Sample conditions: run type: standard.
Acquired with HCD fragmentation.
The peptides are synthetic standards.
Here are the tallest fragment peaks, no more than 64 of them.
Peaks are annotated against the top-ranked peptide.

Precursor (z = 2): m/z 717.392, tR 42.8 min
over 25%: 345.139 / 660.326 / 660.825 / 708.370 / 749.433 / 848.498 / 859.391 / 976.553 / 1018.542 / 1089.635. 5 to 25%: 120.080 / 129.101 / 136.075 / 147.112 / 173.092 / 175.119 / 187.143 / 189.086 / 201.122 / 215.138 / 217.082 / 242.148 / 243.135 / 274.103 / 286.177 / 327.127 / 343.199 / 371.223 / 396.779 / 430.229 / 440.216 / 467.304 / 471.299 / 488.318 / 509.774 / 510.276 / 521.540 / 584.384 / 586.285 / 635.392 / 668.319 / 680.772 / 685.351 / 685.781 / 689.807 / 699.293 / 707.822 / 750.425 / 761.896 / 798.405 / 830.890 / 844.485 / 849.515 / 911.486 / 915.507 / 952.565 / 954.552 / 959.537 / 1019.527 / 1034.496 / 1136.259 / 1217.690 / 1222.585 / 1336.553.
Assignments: 175.119 is y1 +R | 488.318 is y4 +TLV | 635.392 is y5 +F | 749.433 is y6 +N | 848.498 is y7 +V | 976.553 is y8 +Q | 1089.635 is y9 +I | 1217.690 is y11 +GA | 217.082 is b2 +SE | 274.103 is b3 +G | 345.139 is b4 +A | 586.285 is b6 +IQ | 685.351 is b7 +V | 471.299 is y4-NH3 | 959.537 is y8-NH3 | 327.127 is b4-H2O | 440.216 is b5-H2O | 668.319 is b7-NH3 | 189.086 is a2 | 187.143 is int. TL-CO | 215.138 is int. TL | 242.148 is int. IQ | 120.080 is immonium F
Candidates:
* SEGAIQVNFTLVR [0.99]
PTMs: none; Calculated mass: 1432.7674 Da; Cleavages seen: 9 of 12